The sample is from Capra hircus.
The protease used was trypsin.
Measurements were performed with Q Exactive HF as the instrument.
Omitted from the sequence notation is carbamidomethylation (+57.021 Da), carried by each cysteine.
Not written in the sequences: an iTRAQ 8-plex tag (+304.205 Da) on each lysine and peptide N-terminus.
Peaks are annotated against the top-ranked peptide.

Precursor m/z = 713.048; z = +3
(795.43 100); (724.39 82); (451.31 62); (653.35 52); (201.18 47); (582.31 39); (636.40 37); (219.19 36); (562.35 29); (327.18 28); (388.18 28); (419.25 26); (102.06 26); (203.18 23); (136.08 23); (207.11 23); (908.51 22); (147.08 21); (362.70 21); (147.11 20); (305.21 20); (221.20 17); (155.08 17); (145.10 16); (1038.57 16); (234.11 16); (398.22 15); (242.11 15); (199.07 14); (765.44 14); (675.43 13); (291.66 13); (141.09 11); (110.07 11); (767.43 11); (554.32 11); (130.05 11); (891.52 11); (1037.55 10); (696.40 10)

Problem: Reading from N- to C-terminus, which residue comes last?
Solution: Lysine (K).

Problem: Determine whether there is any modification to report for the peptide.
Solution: Modifications to report: none.

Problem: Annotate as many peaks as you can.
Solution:
- 102.06: imm. E
- 136.08: imm. Y
- 305.21: intact tag
- 419.25: b1
- 451.31: y1
- 554.32: a2
- 562.35: y2-NH3
- 582.31: b2
- 636.40: y3
- 653.35: b3
- 724.39: b4
- 765.44: y4
- 767.43: a5
- 795.43: b5
- 908.51: b6
- 1037.55: b7

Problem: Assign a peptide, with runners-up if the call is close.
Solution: NYAAALESFTEGQK
Probability: 99%

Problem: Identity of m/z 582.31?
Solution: That peak, m/z 582.31, is b2: the first 2 residues (NY), charge 1+.

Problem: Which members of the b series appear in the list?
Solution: b1, b2, b3, b4, b5, b6 and b7.

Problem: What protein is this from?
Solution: Protein SGT1 homolog (A0A8C2QYX9), residues 94 to 107; it is shared, with other genes numbering 1.

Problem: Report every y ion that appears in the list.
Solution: y1, y3 and y4.